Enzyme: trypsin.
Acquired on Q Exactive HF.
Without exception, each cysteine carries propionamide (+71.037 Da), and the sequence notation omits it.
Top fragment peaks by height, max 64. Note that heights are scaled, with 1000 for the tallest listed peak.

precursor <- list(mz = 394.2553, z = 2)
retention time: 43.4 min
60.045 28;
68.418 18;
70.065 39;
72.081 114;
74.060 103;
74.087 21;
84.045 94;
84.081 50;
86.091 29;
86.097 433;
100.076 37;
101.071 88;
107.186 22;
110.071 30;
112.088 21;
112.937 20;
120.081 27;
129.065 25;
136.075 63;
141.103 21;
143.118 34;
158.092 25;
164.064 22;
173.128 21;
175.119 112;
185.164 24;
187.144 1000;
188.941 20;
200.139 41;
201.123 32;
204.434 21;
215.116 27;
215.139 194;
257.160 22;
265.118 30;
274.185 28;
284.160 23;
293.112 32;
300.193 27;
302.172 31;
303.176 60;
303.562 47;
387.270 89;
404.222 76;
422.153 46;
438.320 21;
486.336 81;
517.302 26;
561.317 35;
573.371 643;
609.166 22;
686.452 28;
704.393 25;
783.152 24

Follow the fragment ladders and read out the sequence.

A neutral mass of 786.496 Da follows from the precursor at m/z 394.2553 with charge 2+.

y ions: C-terminus first, starting mass water plus a proton (19.018):
y1 175.119: +156.101 = R
y2 274.185: +99.066 = V
y3 387.270: +113.085 = L/I
y4 486.336: +99.066 = V
y5 573.371: +87.035 = S
y6 686.452: +113.081 = L/I
Taking the last y ion from MH+ leaves 101.05 = T

b ladder from the N-terminus, baseline proton = 1.007:
b2 215.139: +214.132 = a mass that would fit L/I + T
b3 302.172: +87.033 = S

So the match is TLSVLVR, and its mass works out to 786.496 Da. Telling L from I takes more than these masses.

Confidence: 99%
Assigned peaks: 187.144 [a2], 573.371 [y5], 86.097 [imm L/I], 215.139 [b2], 72.081 [imm V], 175.119 [y1], 74.060 [a1], 387.270 [y3], 486.336 [y4], 201.123 [LS internal], 302.172 [b3], 274.185 [y2], 686.452 [y6], 60.045 [imm S], 300.193 [LSV internal], 158.092 [y1-NH3], 284.160 [b3-H2O], 257.160 [y2-NH3], 173.128 [LS-CO internal], 112.088 [imm R-NH3]